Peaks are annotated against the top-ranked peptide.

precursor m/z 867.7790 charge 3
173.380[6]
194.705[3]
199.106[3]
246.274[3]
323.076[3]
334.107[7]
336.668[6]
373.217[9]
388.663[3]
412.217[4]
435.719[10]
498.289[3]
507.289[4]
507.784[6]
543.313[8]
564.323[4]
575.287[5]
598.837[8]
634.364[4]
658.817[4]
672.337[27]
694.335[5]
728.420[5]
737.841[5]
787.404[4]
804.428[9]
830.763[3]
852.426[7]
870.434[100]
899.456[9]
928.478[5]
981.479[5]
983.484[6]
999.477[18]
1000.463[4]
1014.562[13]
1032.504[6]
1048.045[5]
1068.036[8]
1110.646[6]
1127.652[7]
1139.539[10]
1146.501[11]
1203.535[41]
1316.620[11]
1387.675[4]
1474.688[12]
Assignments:
199.106 → internal PT
334.107 → internal GM(+15.99)E
336.668 → y6^2+
373.217 → y3
412.217 → b4-18
435.719 → y8^2+
543.313 → b5
575.287 → y5
658.817 → y12^2+
672.337 → y6
694.335 → y13^2+
737.841 → y14^2+
787.404 → b7-17
804.428 → b7
852.426 → y8-18
870.434 → y8
899.456 → y17^2+
981.479 → y9-18
999.477 → y9
1014.562 → b9
1127.652 → b10
1139.539 → y11-64
1146.501 → y10
1203.535 → y11
1316.620 → y12
1387.675 → y13
1474.688 → y14
Suggested sequence: LTTNIFNPLISALGM(+15.99)EPTPSDTPR
Probability: 99%
Chemical formula: C114H185N29O38S
Calculated mass: 2600.3156 Da
Share of listed intensity explained: 79%
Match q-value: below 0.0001
Source protein: Aminopeptidase (pepN, A0A0D8FXE1)
Species: Ferrimicrobium acidiphilum
Precursor neutral mass: 2600.315 Da
Order not fixed by the main ion series: L1-I5, F6-N7, P8-L9, P17-T18, S20-D21, T22-R24

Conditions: The analysed material came from Ferrimicrobium acidiphilum DSM 19497. The sample: strain: DSM 19497; material: cells. The protease here was trypsin. Mass spectrometer: Orbitrap Fusion. Fragmentation method: HCD.